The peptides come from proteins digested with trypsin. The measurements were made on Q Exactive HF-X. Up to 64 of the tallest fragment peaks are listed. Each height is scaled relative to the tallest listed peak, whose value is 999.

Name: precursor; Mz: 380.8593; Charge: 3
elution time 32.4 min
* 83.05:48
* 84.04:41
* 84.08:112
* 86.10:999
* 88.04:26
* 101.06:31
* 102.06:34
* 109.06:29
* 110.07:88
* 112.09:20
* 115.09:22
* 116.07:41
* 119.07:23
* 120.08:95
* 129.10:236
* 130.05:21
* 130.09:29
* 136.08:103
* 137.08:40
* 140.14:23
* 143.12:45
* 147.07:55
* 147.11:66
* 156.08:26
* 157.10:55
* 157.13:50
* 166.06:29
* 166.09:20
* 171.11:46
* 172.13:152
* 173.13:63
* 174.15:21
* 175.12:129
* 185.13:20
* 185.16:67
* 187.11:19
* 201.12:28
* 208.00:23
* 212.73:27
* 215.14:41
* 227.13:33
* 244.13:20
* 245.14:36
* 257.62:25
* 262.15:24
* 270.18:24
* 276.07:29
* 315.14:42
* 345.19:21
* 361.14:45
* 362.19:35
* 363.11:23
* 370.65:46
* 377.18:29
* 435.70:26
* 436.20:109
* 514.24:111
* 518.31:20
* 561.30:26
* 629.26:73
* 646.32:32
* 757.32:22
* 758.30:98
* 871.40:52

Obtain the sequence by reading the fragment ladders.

Neutral mass 1139.556 Da (precursor m/z 380.8593, 3+).

y series | from C-terminus | start H2O + H+ (19.018):
y1 175.12: +156.10 = R
y3 377.18: +202.06 = a gap, perhaps A + M, or C + V, or D + S
y4 514.24: +137.06 = H
y5 629.26: +115.02 = D
y6 758.30: +129.04 = E
y7 871.40: +113.10 = L/I
How far from the last y ion to MH+? 269.16 = residues left unassigned

b ladder, starting at 1.007 for a proton, read from the N-terminus:
b2 171.11: +170.10 = a gap, perhaps A + V, or G + L/I
b3 270.18: +99.07 = V

Result: [gap 170.10]VLEDH[gap 202.06]R, incomplete where a mass is shown. L = Leu or Ile.

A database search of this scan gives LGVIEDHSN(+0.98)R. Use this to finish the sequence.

LG accounts for the 170.10 gap (calc. 170.106).
SN(+0.98) accounts for the 202.06 gap (calc. 202.059).
Peptide mass: 1139.557 Da (calculated).

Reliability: 98%
Fragment matches: 84.04 = immonium E-H2O, 86.10 = immonium L/I, 88.04 = immonium D, 102.06 = immonium E, 110.07 = immonium H, 112.09 = immonium R-NH3, 129.10 = int. GV-CO, 143.12 = a2, 157.10 = int. GV, 171.11 = b2, 175.12 = y1, 257.62 = y4^2, 270.18 = b3, 315.14 = y5^2, 370.65 = y6-H2O^2, 377.18 = y3, 436.20 = y7^2, 514.24 = y4, 629.26 = y5, 758.30 = y6, 871.40 = y7